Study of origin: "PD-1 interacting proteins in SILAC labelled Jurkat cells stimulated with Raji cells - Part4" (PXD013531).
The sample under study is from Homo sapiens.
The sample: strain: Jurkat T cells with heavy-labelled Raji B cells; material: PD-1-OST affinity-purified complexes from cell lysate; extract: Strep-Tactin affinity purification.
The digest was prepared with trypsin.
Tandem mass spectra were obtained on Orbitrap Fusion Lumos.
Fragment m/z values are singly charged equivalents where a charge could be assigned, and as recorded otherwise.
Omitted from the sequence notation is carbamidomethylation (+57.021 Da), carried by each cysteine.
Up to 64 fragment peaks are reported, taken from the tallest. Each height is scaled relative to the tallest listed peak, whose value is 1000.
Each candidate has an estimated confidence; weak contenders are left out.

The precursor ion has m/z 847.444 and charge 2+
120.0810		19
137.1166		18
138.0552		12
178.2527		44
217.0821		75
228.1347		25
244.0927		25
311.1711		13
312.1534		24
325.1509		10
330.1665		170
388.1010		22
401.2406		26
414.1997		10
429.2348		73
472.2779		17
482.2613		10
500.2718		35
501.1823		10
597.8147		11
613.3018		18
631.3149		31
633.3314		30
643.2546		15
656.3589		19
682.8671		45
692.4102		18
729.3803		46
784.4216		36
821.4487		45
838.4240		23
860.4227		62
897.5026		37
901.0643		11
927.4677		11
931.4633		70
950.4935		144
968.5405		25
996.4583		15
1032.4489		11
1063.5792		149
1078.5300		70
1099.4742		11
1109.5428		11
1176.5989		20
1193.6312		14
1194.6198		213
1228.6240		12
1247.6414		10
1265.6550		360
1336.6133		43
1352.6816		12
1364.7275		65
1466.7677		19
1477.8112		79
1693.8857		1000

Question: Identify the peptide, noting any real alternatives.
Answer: {"SELVAMLEEEELR(+10.01)K(+8.01)": 0.99}

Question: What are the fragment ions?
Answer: y5+ = 692.4102; y6+ = 821.4487; y7+ = 950.4935; y8+ = 1063.5792; y9+ = 1194.6198; y9++ = 597.8147; y10+ = 1265.6550; y10++ = 633.3314; y11+ = 1364.7275; y11++ = 682.8671; y12+ = 1477.8112; b2+ = 217.0821; b3+ = 330.1665; b4+ = 429.2348; b5+ = 500.2718; b6+ = 631.3149; y1-H2O+ = 137.1166; y9-H2O+ = 1176.5989; y10-H2O+ = 1247.6414; b3-H2O+ = 312.1534; b5-H2O+ = 482.2613; b6-H2O+ = 613.3018; a4+ = 401.2406; a5+ = 472.2779; parent+ = 1693.8857

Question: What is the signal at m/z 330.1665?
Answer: The annotation at m/z 330.1665 is b3+, which stands for the first 3 residues (SEL), charge 1+.

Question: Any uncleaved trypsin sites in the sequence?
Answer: No missed cleavages.